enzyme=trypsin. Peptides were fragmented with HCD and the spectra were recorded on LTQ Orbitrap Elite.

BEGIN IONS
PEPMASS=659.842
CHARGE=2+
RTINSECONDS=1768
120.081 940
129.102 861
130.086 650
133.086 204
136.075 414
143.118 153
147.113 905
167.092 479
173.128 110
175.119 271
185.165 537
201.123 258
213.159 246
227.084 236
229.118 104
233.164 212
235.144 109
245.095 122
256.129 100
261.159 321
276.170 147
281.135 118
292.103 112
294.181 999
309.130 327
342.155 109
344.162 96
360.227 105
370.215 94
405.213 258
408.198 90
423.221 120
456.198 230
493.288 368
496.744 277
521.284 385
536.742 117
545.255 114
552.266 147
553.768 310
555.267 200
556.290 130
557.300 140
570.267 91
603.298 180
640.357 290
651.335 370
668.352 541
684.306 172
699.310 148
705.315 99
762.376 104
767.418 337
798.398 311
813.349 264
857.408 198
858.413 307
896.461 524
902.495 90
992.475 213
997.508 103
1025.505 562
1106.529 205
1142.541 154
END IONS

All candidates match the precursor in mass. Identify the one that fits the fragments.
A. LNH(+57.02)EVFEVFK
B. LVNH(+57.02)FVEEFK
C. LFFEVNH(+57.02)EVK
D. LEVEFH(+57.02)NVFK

The answer is LVNH(+57.02)FVEEFK, option B. Matching b and y ions: 4 for A, 17 for B, 3 for C and 4 for D.

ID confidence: good, 90%
Fragment assignments:
147.11  y(1)
294.18  y(2)
423.22  y(3)
552.27  y(4)
651.34  y(5)
798.40  y(6)
992.48  y(7)
496.74  y(7)(2+)
1106.53  y(8)
553.77  y(8)(2+)
603.30  y(9)(2+)
213.16  b(2)
521.28  b(4)
668.35  b(5)
767.42  b(6)
896.46  b(7)
1025.51  b(8)
129.10  y(1)-18
130.09  y(1)-17
276.17  y(2)-18
405.21  y(3)-18
545.26  y(8)-17(2+)
185.17  a(2)
493.29  a(4)
640.36  a(5)
997.51  a(8)
201.12  internal-VE-28
229.12  internal-VE
281.14  internal-NH(+57.02)-28
309.13  internal-NH(+57.02)
342.16  internal-H(+57.02)F
408.20  internal-VNH(+57.02)
456.20  internal-NH(+57.02)F
555.27  internal-VNH(+57.02)F
570.27  internal-H(+57.02)FVE
120.08  F immonium